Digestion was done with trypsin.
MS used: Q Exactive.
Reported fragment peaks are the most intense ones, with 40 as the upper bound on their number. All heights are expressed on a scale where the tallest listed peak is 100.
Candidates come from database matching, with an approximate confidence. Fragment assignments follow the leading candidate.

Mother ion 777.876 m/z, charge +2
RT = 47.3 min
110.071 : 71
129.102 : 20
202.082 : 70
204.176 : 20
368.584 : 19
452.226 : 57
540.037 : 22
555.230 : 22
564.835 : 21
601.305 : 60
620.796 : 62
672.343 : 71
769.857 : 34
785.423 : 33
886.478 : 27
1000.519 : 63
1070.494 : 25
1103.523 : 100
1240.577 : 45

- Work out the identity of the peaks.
  110.071 [imm. H], 202.082 [b(2)+], 452.226 [b(4)+], 555.230 [b(5)+], 601.305 [y(6)+], 620.796 [y(12)++], 672.343 [y(7)+], 785.423 [y(8)+], 886.478 [y(9)+], 1000.519 [y(10)+], 1103.523 [y(11)+], 1240.577 [y(12)+]

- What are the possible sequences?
  SNIHCNTIAPNAGSR (confident)

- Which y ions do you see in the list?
  y6, y7, y8, y9, y10, y11 and y12.

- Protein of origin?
  Peroxisomal multifunctional enzyme type 2 (HSD17B4, P51659, Homo sapiens), residues 185 to 199.

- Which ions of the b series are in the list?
  b2, b4 and b5.